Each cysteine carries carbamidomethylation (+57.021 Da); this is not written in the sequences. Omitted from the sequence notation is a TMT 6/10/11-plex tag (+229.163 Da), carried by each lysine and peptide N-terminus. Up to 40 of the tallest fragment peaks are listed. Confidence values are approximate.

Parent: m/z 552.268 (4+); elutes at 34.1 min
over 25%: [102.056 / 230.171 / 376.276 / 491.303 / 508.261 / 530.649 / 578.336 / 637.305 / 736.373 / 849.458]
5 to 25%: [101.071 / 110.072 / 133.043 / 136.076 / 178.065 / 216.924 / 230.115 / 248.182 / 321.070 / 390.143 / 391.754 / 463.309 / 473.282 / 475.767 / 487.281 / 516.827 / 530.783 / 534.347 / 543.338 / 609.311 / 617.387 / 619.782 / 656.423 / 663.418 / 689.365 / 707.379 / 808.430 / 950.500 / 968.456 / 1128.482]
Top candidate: YN(deam)EVLTQCCTESDK [very strong, 98%]
Mods: deamidation on N2 | Formula: C86[13C]8H150N20[15N]2O34S2 | Calculated mass: 2205.0335 Da | Cleavages seen: 12 of 13 | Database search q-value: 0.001 | From protein: Albumin (Alb, P02770) | Taxon: Rattus norvegicus
What each peak is:
376.276 → y1
491.303 → y2
578.336 → y3
707.379 → y4
808.430 → y5
968.456 → y6
1128.482 → y7
508.261 → b2
637.305 → b3
736.373 → b4
849.458 → b5
950.500 → b6
689.365 → y4-H2O
609.311 → a3
230.115 → internal TQ
321.070 → internal CC
390.143 → internal TQC
101.071 → immonium Q
102.056 → immonium E
133.043 → immonium C(cam)
136.076 → immonium Y
230.171 → whole tag

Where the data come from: Organism of origin: Rattus norvegicus. Experimental condition: material: adenohypophysis; multiplexed conditions: negative control and GnRH (gonadorelin) treated. Cleaved with trypsin. Mass spectrometer: Q Exactive HF. Fragmentation method: HCD.